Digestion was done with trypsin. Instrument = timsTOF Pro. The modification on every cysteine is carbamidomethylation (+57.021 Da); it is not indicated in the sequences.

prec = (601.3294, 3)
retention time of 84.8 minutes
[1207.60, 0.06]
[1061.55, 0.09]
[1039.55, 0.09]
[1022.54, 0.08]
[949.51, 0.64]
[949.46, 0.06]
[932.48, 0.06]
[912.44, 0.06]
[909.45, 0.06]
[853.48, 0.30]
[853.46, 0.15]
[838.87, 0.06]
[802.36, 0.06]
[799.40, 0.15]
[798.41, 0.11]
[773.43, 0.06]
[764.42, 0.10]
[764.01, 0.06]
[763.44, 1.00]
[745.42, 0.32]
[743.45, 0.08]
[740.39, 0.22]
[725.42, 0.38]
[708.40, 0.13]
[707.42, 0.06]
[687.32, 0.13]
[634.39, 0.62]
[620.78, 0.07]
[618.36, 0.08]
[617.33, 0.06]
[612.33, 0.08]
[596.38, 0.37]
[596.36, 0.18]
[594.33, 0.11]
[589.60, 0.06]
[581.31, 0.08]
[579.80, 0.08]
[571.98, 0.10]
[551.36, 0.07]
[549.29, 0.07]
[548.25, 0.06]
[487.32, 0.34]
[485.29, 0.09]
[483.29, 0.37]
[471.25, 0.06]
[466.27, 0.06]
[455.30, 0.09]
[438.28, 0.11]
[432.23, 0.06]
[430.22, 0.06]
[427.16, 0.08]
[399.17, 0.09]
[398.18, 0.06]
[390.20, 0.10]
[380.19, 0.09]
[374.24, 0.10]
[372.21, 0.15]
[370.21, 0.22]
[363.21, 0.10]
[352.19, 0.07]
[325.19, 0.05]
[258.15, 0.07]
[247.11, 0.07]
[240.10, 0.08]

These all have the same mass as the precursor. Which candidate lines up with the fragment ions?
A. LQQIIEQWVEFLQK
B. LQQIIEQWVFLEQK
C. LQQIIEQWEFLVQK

The peptide is LQQIIEQWEFLVQK (C). Matched b and y ion counts: 8 for A, 8 for B and 11 for C.

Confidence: 90%
Ion assignments: 258.15 (y2-17), 370.21 (b3), 374.24 (y3), 390.20 (internal EFL), 466.27 (b4-17), 483.29 (b4), 487.32 (y4), 596.38 (b5), 634.39 (y5), 708.40 (b6-17), 725.42 (b6), 745.42 (y6-18), 763.44 (y6), 853.48 (b7), 932.48 (y7-17), 949.51 (y7), 1022.54 (b8-17), 1039.55 (b8)